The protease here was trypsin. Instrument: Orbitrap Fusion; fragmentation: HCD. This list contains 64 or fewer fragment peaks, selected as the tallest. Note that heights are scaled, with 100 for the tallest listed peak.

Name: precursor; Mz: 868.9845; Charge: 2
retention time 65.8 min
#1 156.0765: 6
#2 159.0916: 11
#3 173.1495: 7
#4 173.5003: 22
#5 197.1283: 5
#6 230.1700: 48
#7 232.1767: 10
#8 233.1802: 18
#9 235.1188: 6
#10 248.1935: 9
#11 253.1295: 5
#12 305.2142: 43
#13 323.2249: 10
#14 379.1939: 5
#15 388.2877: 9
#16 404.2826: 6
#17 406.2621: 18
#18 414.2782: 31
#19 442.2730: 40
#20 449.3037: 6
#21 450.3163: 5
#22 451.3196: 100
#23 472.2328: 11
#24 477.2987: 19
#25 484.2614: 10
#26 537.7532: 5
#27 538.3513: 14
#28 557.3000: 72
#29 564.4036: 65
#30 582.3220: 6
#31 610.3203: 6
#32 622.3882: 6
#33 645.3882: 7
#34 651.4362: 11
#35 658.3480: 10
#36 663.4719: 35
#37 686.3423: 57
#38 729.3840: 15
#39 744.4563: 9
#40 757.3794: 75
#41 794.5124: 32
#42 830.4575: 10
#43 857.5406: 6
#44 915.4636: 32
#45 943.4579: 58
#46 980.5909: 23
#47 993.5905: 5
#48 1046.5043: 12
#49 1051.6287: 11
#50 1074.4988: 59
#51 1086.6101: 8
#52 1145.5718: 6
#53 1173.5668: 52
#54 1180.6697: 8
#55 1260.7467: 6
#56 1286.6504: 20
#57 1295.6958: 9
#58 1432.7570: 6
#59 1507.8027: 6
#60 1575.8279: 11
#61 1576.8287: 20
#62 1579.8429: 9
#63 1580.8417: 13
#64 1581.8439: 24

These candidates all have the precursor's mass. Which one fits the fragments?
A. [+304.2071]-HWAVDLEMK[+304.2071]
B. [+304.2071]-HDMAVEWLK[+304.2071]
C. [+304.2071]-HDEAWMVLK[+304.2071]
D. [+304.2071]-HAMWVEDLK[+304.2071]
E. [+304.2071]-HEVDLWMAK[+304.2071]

Candidate C, [+304.2071]-HDEAWMVLK[+304.2071]. Matched b and y ion counts: 4 for A, 8 for B, 19 for C, 6 for D and 4 for E.

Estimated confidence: confident
Annotation: 159.0916 = Imm-W; 305.2142 = whole tag; 379.1939 = b(4)²⁺; 414.2782 = a(1); 442.2730 = b(1); 451.3196 = y(1); 472.2328 = b(5)²⁺; 537.7532 = b(6)²⁺; 557.3000 = b(2); 564.4036 = y(2); 582.3220 = y(7)-NH3²⁺; 658.3480 = a(3); 663.4719 = y(3); 686.3423 = b(3); 729.3840 = a(4); 757.3794 = b(4); 794.5124 = y(4); 915.4636 = a(5); 943.4579 = b(5); 980.5909 = y(5); 1046.5043 = a(6); 1051.6287 = y(6); 1074.4988 = b(6); 1145.5718 = a(7); 1173.5668 = b(7); 1180.6697 = y(7); 1286.6504 = b(8); 1295.6958 = y(8)